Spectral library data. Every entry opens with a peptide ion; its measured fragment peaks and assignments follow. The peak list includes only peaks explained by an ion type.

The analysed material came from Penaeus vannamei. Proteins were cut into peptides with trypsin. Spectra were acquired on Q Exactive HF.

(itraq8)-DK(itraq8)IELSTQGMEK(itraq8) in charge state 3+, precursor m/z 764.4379
420.237 (856) b1
426.772 (273) b2++
451.315 (1000) y1
483.314 (265) b3++
547.834 (801) b4++
580.360 (262) y2
604.377 (502) b5++
762.446 (263) b8++
768.421 (475) y4
790.961 (314) b9++
Conf.: 99%